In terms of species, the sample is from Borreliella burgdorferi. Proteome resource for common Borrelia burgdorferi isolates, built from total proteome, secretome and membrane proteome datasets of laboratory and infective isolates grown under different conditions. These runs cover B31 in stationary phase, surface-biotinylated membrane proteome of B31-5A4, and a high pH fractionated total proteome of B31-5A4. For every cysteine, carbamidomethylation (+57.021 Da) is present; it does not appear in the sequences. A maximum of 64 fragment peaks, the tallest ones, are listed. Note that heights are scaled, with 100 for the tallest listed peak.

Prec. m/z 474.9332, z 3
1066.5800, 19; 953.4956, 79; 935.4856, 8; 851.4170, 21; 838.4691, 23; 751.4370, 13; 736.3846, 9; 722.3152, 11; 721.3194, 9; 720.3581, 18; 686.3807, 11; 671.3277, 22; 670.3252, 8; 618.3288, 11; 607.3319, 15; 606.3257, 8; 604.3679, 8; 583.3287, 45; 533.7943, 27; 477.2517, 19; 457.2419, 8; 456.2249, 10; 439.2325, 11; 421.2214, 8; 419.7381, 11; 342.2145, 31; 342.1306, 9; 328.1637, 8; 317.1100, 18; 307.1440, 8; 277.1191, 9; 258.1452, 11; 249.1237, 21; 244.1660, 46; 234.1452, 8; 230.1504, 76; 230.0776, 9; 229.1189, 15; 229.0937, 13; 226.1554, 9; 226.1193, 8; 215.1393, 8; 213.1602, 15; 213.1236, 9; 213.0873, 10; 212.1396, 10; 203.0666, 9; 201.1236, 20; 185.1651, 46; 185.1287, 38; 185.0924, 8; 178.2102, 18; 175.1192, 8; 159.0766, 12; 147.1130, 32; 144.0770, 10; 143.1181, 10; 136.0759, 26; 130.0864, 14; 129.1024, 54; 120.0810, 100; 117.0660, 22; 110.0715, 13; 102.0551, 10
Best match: no peptide assigned